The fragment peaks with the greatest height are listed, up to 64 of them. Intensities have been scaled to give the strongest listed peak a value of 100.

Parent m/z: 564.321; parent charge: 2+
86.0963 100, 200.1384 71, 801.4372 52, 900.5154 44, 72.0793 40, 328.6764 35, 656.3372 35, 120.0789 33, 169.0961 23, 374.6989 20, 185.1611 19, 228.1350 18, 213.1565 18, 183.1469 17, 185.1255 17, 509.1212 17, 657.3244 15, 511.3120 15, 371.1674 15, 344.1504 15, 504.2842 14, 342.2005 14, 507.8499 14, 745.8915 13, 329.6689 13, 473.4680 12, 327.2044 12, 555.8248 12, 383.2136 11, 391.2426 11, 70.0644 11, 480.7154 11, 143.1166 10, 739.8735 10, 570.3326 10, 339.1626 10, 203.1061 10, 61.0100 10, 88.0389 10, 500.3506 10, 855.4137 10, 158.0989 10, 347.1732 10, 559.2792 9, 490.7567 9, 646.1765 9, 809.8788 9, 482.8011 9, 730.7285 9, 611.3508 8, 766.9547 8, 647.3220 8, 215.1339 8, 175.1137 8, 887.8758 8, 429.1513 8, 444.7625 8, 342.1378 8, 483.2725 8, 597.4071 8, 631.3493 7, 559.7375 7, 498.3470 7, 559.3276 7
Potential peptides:
#1 NIVELAAELR (fairly high)
Mods: none; Molecular formula: C49H86N14O16; Calculated monoisotopic mass: 1126.6346 Da; Matched intensity: 34%; Residues the ladder does not order: N1-I2, E4-L5, A6-R10
Annotation: [(559.3276, "y5"), (801.4372, "y7"), (900.5154, "y8"), (228.1350, "b2"), (327.2044, "b3"), (200.1384, "a2"), (342.2005, "internal-IVE"), (72.0793, "immonium V"), (86.0963, "immonium L/I")]

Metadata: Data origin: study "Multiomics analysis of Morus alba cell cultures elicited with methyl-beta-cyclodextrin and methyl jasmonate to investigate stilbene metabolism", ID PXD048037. Sample origin: Morus alba. Conditions of this sample: material: suspension culture cells; extract: total protein, phenol extraction, tryptic digest. Digest: trypsin. Instrument: 6550 iFunnel Q-TOF LC/MS (fragmentation by CID).